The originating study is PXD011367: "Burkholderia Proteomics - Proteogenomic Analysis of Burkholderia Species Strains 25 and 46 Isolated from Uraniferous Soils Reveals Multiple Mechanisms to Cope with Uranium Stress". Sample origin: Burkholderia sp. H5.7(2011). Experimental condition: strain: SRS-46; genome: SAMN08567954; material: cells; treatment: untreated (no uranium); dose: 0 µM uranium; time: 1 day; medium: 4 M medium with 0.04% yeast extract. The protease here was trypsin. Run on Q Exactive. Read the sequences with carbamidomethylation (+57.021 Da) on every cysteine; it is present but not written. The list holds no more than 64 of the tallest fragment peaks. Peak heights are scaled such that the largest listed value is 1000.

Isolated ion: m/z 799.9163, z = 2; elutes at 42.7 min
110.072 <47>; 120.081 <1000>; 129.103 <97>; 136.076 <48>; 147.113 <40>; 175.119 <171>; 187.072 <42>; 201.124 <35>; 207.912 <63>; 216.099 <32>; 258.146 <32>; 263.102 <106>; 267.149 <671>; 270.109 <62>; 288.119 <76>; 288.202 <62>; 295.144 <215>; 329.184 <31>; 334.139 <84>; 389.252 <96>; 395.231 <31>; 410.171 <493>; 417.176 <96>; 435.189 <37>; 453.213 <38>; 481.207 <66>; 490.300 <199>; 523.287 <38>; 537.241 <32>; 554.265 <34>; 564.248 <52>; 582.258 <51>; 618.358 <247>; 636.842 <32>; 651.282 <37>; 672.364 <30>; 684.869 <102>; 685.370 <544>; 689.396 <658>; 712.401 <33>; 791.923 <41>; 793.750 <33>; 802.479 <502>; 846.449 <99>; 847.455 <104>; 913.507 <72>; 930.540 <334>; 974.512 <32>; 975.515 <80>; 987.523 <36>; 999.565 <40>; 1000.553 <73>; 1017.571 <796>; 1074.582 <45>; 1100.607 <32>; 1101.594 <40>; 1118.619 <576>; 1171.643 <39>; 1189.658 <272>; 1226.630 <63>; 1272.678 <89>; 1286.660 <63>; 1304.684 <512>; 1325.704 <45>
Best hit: FFDATSQLAQTTLR
Estimated confidence: 99%
Elemental formula: C71H111N19O23
Calculated monoisotopic mass: 1597.8100 Da
Error: +5.0 ppm
Matched intensity: 80%
Bond coverage: 12 of 13
Fragment assignments: {"y1+": 175.119, "y2+": 288.202, "y3+": 389.252, "y4+": 490.300, "y5+": 618.358, "y6+": 689.396, "y7+": 802.479, "y8+": 930.540, "y9+": 1017.571, "y10+": 1118.619, "y11+": 1189.658, "y12+": 1304.684, "b2+": 295.144, "b3+": 410.171, "b4+": 481.207, "b5+": 582.258, "y6-NH3+": 672.364, "y8-NH3+": 913.507, "y9-H2O+": 999.565, "y9-NH3+": 1000.553, "y10-H2O+": 1100.607, "y10-NH3+": 1101.594, "y11-H2O+": 1171.643, "b5-H2O+": 564.248, "b6-H2O+": 651.282, "a2+": 267.149, "a4+": 453.213, "a5+": 554.265, "int(DA)": 187.072, "int(SQ)": 216.099, "int(FD)": 263.102, "int(DAT-H2O)": 270.109, "int(DAT)": 288.119, "int(SQL)": 329.184, "int(FDA)": 334.139, "int(FDAT)": 435.189, "imm(F)": 120.081}